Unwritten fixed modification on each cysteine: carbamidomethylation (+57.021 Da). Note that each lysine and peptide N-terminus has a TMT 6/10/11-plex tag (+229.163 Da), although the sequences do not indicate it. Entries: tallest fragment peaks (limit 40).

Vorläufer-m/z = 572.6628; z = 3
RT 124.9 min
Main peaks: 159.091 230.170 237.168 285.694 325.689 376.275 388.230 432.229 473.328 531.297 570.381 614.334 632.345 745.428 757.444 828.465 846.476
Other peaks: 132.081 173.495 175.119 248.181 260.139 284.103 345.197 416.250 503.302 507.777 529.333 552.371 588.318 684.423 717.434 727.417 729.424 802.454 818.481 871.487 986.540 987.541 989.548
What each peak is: 159.091 -> W immonium, 230.170 -> intact tag, 237.168 -> y2++, 285.694 -> y3++, 345.197 -> b1, 376.275 -> y1, 432.229 -> b2, 473.328 -> y2, 503.302 -> a3, 531.297 -> b3, 552.371 -> y3-H2O, 570.381 -> y3, 614.334 -> b4-H2O, 632.345 -> b4, 684.423 -> y4, 717.434 -> a5, 727.417 -> b5-H2O, 745.428 -> b5, 818.481 -> a6, 828.465 -> b6-H2O, 846.476 -> b6
Candidate sequences:
1) DSVTLTWNPPK: 99%
Modifications: only the fixed ones
Precursor mass error: +0.4 ppm
Cleavages seen: 10 of 10
Order not shown by the fragments: none

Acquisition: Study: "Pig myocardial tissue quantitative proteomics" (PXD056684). Source organism: Sus scrofa domesticus. Experimental condition: strain: Large White; material: myocardial tissue. Proteins were digested with trypsin. Run on Orbitrap Fusion, fragmented with HCD.